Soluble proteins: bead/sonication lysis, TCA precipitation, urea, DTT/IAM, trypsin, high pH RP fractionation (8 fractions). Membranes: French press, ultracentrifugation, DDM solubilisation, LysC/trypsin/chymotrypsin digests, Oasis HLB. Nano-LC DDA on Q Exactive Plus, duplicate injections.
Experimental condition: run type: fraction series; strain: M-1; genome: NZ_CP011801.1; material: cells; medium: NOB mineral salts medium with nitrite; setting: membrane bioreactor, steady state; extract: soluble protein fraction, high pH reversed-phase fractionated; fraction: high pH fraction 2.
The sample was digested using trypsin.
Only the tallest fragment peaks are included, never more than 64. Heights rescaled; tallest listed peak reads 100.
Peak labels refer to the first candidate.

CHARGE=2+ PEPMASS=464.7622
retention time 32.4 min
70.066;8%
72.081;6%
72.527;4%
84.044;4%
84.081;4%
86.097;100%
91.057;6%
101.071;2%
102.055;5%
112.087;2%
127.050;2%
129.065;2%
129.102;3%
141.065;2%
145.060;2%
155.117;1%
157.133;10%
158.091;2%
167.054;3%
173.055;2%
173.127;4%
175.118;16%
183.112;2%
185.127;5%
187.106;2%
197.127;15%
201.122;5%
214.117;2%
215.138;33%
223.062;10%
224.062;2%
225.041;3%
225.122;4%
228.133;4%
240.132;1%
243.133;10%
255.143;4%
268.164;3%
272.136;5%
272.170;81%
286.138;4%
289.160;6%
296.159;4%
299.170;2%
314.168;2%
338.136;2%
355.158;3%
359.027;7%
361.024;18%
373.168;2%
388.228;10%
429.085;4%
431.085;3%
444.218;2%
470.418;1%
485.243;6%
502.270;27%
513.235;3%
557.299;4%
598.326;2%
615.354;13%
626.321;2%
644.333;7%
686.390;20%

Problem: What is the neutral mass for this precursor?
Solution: Computed: 927.510 Da. Method: (m/z − 1.00728) × 2.

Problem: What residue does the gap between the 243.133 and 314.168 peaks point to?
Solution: Spacing 71.035 -> alanine (A), residue mass 71.037.

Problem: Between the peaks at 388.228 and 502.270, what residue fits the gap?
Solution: The gap comes to 114.042. The residue that fits is asparagine (N), residue mass 114.043.

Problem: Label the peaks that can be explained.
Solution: immonium V 72.081; immonium E-H2O 84.044; immonium L/I 86.097; a(1) 102.055; immonium R-NH3 112.087; internal LA-CO 157.133; y(1)-NH3 158.091; y(1) 175.118; internal LA 185.127; internal NV 214.117; a(2) 215.138; b(2)-H2O 225.122; internal LN 228.133; b(2) 243.133; y(2)-NH3 272.136; y(2) 289.160; b(3)-H2O 296.159; internal ALN 299.170; b(3) 314.168; y(3) 388.228; y(4)-NH3 485.243; y(4) 502.270; y(5)-NH3 598.326; y(5) 615.354; y(6) 686.390

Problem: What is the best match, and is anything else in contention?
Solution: ELALNVNR
Match confidence: confident, 99%
Next best: nothing close

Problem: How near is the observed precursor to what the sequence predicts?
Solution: The mass error is -4.2 ppm, as the calculated m/z is 464.7642.

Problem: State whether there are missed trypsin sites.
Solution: Zero.

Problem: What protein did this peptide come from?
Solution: Uncharacterized protein (NITMOv2_3785, A0A0K2GGW2), residues 22 to 29.